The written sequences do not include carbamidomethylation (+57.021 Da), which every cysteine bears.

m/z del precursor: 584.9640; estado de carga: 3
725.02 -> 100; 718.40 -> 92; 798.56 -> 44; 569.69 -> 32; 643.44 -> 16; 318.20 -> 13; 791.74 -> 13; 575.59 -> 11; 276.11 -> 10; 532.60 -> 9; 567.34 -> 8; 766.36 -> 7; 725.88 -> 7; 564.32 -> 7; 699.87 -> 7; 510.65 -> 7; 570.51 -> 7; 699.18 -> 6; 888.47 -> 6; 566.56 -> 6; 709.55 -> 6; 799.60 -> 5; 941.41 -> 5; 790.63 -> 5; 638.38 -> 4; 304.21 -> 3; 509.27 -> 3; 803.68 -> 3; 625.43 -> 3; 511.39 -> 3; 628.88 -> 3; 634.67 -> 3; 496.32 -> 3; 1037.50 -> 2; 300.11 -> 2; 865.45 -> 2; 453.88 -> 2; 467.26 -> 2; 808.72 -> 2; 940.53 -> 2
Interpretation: R(+10)LNDEQVGDFK(+8)DYK(+8) (confident)
Mods: a heavy SILAC label on R1, a heavy SILAC label on K11 and a heavy SILAC label on K14; Elemental formula: C57[13C]18H115N13[15N]8O26; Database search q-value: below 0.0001; Species: Staphylococcus aureus; Order not fixed by the main ion series: R1-D4, G8-D9, F10-D12, Y13-K14
Assignments: b12^2 718.40, y2 318.20, b13-NH3^2 791.74, b6 766.36, y7 888.47, b5 638.38, b4 509.27, b9 1037.50, y2-H2O 300.11, b7 865.45

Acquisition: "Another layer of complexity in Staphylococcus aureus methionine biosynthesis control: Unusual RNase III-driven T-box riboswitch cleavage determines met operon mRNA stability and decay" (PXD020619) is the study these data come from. The sample was taken from Staphylococcus aureus subsp. aureus str. Newman. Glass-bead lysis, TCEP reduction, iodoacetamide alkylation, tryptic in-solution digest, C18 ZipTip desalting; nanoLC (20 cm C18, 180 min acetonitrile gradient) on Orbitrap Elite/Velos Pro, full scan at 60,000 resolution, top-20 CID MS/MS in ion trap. Conditions of this sample: strain: Newman; material: cells; medium: chemically defined medium without methionine; treatment: methionine addition after methionine deprivation; dose: 10 mM methionine. The protease here was trypsin. Expect fragment mass errors of up to 0.5 m/z.